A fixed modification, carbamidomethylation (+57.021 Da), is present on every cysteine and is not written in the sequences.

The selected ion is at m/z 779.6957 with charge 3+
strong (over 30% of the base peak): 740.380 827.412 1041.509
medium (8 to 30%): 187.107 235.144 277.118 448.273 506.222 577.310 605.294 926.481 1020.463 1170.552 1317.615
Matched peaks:
y4 448.273
y5 577.310
y6 740.380
y7 827.412
y8 926.481
y9 1041.509
y10 1170.552
y11 1317.615
b4 506.222
b5 605.294
b9 1020.463
a2 235.144
internal-VS 187.107
internal-EF 277.118
Candidate sequences: {"VYDQVGTQEFEDVSYESTLK": 0.99}
Mods: none
Calculated mass: 2336.0696 Da
Share of listed intensity explained: 100%
Species: Homo sapiens

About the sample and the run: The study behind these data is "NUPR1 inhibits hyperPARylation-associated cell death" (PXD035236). The sample under study is from Homo sapiens. The sample: strain: MiaPaCa-2; material: cell lysate immunoprecipitate; treatment: control (complete DMEM); time: 24 h; extract: anti-GFP immunoprecipitation (GFP-Trap). Digested with trypsin. MS2 spectra: HCD, acquired on Q Exactive Plus.